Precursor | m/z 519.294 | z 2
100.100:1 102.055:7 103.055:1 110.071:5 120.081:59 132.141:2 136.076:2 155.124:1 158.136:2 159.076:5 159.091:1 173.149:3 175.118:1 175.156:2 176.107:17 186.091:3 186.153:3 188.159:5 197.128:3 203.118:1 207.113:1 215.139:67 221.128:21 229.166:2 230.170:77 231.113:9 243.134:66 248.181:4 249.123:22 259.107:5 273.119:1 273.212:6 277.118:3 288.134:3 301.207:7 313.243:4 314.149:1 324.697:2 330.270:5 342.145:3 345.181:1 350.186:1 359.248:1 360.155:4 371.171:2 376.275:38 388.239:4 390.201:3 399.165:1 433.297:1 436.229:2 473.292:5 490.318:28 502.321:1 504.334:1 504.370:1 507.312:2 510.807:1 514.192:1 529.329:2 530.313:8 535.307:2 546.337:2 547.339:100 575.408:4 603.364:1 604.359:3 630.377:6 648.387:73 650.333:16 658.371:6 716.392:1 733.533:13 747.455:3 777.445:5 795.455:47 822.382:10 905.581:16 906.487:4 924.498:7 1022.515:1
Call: IEFTGNK(tmt)
Posterior probability: 0.99
Monoisotopic mass: 1036.5756 Da | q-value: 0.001 | Neutral mass: 1036.573 Da
What each peak is: y3 547.34 | cleaved tag 230.17 | y4 648.39 | a2 215.14 | b2 243.13 | imm(F) 120.08 | y5 795.46 | y1 376.28 | y2 490.32 | internal-FT 249.12 | internal-FT-28 221.13 | internal-FT-18 231.11 | y3-17 530.31 | imm(E) 102.06 | y6 924.50 | y4-18 630.38 | internal-TG 159.08 | y2-17 473.29 | y5-18 777.45 | internal-EF-18 259.11 | y6-18 906.49 | b3 390.20 | internal-EF 277.12 | y4^2+ 324.70 | y3-18 529.33 | internal-TGN 273.12 | y1-17 359.25

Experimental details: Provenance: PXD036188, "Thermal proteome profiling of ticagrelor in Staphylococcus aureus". The material is from Staphylococcus aureus. Recorded for this sample: tmt mix: ticagrelor doses and temperatures (2D thermal proteome profiling). Proteolysis: trypsin. Mass spectrometer used: Q Exactive.